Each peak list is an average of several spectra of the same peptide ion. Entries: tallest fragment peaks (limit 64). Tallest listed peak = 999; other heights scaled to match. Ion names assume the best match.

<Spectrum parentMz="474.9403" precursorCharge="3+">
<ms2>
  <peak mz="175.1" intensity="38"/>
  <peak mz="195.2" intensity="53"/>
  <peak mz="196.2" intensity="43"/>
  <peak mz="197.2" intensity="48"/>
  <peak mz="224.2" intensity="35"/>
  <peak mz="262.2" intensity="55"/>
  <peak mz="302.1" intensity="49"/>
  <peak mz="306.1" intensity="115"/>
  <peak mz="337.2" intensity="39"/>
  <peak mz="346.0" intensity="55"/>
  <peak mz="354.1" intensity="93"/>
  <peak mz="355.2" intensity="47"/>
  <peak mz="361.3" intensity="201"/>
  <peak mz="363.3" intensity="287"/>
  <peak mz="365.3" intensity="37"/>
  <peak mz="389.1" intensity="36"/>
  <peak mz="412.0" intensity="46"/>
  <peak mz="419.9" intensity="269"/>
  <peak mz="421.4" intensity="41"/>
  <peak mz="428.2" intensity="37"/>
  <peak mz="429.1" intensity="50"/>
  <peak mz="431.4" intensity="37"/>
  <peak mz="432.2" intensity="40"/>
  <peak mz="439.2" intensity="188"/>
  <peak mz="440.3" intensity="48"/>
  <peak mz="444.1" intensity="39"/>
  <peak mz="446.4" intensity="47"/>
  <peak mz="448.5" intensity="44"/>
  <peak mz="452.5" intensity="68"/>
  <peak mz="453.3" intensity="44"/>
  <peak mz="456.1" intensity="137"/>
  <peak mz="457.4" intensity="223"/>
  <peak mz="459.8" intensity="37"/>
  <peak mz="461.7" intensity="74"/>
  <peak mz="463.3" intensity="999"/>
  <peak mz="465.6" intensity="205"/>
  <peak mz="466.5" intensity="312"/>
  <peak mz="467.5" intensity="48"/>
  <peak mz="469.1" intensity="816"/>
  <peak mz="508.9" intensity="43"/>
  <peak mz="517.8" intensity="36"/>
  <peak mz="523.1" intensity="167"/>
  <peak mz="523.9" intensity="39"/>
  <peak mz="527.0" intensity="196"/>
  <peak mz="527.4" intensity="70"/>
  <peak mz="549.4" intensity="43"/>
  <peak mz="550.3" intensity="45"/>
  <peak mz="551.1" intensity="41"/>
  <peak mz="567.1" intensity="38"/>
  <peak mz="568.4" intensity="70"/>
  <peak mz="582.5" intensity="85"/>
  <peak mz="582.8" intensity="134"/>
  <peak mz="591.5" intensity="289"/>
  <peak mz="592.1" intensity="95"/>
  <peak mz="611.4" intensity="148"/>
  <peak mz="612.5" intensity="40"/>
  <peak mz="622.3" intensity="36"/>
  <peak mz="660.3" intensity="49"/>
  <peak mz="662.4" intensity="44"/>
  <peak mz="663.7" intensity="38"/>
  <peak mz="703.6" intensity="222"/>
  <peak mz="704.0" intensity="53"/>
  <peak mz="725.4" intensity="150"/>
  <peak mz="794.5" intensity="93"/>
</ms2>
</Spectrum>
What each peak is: y1 +R 175.1 | y2 +S 262.2 | y3 +V 361.3 | y5 +HL 611.4 | y6 +N 725.4 | y6++ 363.3 | y7++ +I 419.9 | y9++ +IT 527.0 | y10++ +E 591.5 | y4-NH3 457.4 | y10-H2O++ 582.5 | b2-H2O 224.2 | b7-H2O 794.5 | b8-H2O++ 466.5 | b9-H2O++ 523.1 | b3-NH3 or y6-H2O++ 354.1 | precursor-H2O+++ 469.1 | y5 isotope 612.5
Match: QIEITINHLVSR
ID confidence: 99%
Modifications: none
Matched intensity: 48%
Cleavages seen: 8 of 11
Protein: eIF-2-alpha kinase activator gcn1 (gcn1, Q10105)
Residues: 78-89

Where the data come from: Species: Schizosaccharomyces pombe. Fragmentation by CID. MS2 resolution: low (0.5 m/z tolerance).